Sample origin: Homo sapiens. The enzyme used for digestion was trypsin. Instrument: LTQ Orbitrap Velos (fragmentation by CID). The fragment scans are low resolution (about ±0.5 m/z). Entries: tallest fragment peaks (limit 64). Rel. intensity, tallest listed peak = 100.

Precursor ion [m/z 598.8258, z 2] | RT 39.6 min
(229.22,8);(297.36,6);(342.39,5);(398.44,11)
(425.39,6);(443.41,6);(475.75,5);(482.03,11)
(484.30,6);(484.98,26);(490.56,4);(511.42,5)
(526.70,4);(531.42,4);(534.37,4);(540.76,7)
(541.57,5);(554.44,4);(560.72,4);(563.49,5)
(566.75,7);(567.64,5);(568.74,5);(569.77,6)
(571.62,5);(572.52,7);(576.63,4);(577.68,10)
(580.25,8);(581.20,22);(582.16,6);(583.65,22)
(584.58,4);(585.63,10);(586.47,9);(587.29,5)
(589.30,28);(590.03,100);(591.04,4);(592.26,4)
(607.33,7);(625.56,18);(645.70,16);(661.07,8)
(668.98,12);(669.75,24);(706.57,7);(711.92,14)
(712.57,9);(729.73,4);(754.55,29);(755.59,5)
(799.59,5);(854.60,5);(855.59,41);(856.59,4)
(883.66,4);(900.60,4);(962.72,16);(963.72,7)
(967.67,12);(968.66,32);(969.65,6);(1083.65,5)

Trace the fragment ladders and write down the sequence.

Taking the precursor at m/z 598.8258 with its charge of 2+, we get a neutral mass of 1195.637 Da.

Start at 19.018 (water plus a proton) and follow the y series from the C-terminus:
y ion 297.36: +278.34 = a gap consistent with D + Y, or F + M, or M + M(+15.99)
y ion 398.44: +101.08 = T
y ion 511.42: +112.98 = L/I
y ion 625.56: +114.14 = N
y ion 754.55: +128.99 = E
y ion 855.59: +101.04 = T
y ion 968.66: +113.07 = L/I
y ion 1083.65: +114.99 = D
From the final y ion to the whole peptide (MH+): 112.99 = L/I

b ions: N-terminus first, starting mass one proton (1.007):
b2 229.22: +228.21 = a gap consistent with D + L/I, or E + V, or M + P, or N + N
b3 342.39: +113.17 = L/I
b4 443.41: +101.02 = T
b5 572.52: +129.11 = E
b7 799.59: +227.07 = a gap consistent with A + R, or K/Q + V, or L/I + N
b8 900.60: +101.01 = T
Delta (MH+ - H2O - last b): 278.03 = a gap consistent with D + Y, or F + M, or M + M(+15.99)

Combined: LDLTENLT<278.34>. These steps give only the mass of each gap. Leu and Ile weigh the same, so both are written L.

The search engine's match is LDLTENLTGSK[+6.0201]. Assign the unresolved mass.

Gap 278.34 -> GSK[+6.0201] (278.169)
The whole peptide comes to 1195.639 Da, against 1195.637 measured.

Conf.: confident
Peak annotations:
mz,ion
590.03,precursor-H2O 2+
855.59,y8
968.66,y9
754.55,y7
484.98,y9 2+
625.56,y6
398.44,y4
229.22,b2
572.52,b5
297.36,y3
969.65,y9 M+1
443.41,b4
425.39,b4-H2O
1083.65,y10
799.59,b7
342.39,b3
755.59,y7 M+1
511.42,y5
900.60,b8
554.44,b5-H2O
856.59,y8 M+1
883.66,b8-NH3